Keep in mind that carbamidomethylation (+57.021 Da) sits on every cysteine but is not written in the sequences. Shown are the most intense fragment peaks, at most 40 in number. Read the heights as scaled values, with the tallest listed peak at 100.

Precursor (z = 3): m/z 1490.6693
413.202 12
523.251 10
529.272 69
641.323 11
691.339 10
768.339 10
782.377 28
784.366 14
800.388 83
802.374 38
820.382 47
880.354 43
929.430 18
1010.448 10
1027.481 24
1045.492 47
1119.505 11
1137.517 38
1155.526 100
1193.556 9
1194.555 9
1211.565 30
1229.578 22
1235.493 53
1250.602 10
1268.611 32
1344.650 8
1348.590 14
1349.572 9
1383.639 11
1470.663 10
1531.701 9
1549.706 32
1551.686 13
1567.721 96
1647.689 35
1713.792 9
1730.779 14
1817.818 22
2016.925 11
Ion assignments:
529.272  y4
800.388  y7
929.430  y8
1155.526  y10
1268.611  y11
1383.639  y12
1470.663  y13
1567.721  y14
784.366  y14(2+)
1730.779  y15
1817.818  y16
2016.925  y18
691.339  b6
820.382  b7
1045.492  b9
523.251  b9(2+)
1229.578  b11
782.377  y7-H2O
1137.517  y10-H2O
1250.602  y11-H2O
1549.706  y14-H2O
802.374  b7-H2O
1027.481  b9-H2O
1211.565  b11-H2O
413.202  int(PSDL)
Interpretation: EFQTGKEPQPSPPAQETGYS(ph)TLAQSYPSDLPEEPSSPQER 0.40; or EFQTGKEPQPSPPAQET(ph)GYSTLAQSYPSDLPEEPSSPQER 0.20; or EFQTGKEPQPSPPAQETGYST(ph)LAQSYPSDLPEEPSSPQER 0.15; or EFQTGKEPQPSPPAQETGY(ph)STLAQSYPSDLPEEPSSPQER 0.05
Measured neutral mass: 4468.986 Da

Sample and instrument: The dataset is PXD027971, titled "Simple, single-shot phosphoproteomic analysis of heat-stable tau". The study's record names Macaca mulatta and Rattus norvegicus. The peptides come from proteins digested with trypsin. Instrument of acquisition: Q Exactive.